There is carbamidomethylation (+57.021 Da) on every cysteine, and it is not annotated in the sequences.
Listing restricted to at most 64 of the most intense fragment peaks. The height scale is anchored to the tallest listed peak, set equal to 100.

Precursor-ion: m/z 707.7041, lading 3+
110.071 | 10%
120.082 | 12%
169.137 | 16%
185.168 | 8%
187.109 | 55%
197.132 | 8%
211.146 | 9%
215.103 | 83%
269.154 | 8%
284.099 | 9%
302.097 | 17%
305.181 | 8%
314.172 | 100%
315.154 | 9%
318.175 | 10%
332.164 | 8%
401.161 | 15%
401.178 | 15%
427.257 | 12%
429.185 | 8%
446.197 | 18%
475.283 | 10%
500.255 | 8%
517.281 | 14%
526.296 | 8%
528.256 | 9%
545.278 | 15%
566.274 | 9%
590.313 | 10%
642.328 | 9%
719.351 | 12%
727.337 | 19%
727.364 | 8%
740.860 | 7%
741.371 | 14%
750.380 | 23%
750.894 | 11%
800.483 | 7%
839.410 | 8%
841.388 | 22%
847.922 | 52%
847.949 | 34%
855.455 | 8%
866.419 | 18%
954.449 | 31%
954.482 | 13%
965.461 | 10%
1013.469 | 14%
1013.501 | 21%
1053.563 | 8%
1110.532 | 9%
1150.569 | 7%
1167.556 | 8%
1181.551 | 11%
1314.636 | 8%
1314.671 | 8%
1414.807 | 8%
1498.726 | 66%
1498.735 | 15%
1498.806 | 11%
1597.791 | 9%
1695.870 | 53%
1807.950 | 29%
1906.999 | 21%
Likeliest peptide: DVVLPVPSFNVLNGGSHAGNK (high)
Modifications: none; Elemental formula: C94H149N27O29; Precursor error: -5.2 ppm; Intensity explained: 46%; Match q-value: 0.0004
Assigned peaks: 318.175 = y3, 727.337 = y8, 841.388 = y9, 954.482 = y10, 1053.563 = y11, 1314.671 = y13, 1498.735 = y15, 1597.791 = y16, 847.922 = y17^2, 1807.950 = y18, 1906.999 = y19, 215.103 = b2, 314.172 = b3, 427.257 = b4, 1150.569 = y12-17, 740.860 = y15-18^2, 741.371 = y15-17^2, 839.410 = y17-17^2, 187.109 = a2, 642.328 = internal PVPSFN, 110.071 = imm. H, 120.082 = imm. F

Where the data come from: organism=Taenia hydatigena. The peptides result from digestion with trypsin. Analysis was carried out on TripleTOF 5600.